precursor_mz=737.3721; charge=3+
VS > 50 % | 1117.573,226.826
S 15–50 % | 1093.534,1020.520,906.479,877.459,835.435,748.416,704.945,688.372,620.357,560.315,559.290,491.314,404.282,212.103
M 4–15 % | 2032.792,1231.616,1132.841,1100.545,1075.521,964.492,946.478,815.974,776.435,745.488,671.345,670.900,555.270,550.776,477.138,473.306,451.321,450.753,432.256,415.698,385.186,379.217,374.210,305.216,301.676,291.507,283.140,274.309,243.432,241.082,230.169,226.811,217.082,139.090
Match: (tmtpro)-VSEQESEPNAFQQGISR (firm, 99%)
PTMs: a TMTpro tag on the N-terminus | Precursor mass error: +0.4 ppm | Matched intensity: 65% | Bonds covered: 13 of 16 | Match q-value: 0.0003 | Precursor neutral mass: 2209.094 Da
Fragment matches:
y4+: 432.256
y5+: 560.315
y6+: 688.372
y7+: 835.435
y8+: 906.479
y9+: 1020.520
y10+: 1117.573
y10++: 559.290
b1+: 404.282
b2+: 491.314
b3+: 620.357
b4+: 748.416
b5+: 877.459
b6+: 964.492
b7+: 1093.534
y6-NH3+: 671.345
y10-NH3+: 1100.545
y10-NH3++: 550.776
b2-H2O+: 473.306
b6-H2O+: 946.478
b7-H2O+: 1075.521
internal PN: 212.103
internal SE: 217.082
internal PNA: 283.140
whole tag: 305.216

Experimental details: Cleavage enzyme: trypsin. Recorded on Orbitrap Fusion Lumos.